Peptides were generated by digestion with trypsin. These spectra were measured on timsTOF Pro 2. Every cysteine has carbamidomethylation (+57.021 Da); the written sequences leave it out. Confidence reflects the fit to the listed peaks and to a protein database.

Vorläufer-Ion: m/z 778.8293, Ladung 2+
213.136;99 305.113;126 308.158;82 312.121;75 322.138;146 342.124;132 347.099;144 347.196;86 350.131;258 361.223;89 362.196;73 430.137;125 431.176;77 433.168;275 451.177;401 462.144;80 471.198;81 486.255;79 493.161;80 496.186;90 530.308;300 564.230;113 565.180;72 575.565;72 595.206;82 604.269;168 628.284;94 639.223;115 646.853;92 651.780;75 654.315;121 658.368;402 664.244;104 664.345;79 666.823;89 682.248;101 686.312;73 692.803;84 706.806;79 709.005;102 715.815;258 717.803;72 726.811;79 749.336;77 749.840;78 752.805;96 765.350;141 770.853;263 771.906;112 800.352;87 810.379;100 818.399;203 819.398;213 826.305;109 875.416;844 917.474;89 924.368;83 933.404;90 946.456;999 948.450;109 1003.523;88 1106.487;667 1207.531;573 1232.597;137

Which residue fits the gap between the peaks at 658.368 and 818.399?
The spacing comes out at 160.031. That corresponds to cysteine (C) with carbamidomethylation, residue mass 160.031.

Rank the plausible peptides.
DAYTCAGCGAFVHK
Certainty: 99%

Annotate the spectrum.
ion	m/z
a3	322.138
b3	350.131
b4-H2O	433.168
b4	451.177
internal AYTC	496.186
y4	530.308
y11++	604.269
y6	658.368
b6-H2O	664.244
b6	682.248
y7	818.399
y7 13C	819.398
y8	875.416
y9	946.456
y10	1106.487
y11	1207.531

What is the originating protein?
A-kinase anchor protein 13 (Akap13, E9Q394), residues 1779 to 1792.

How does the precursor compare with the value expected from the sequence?
The m/z should be 778.8347 in theory, so the error is -6.9 ppm.

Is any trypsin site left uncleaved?
No missed sites.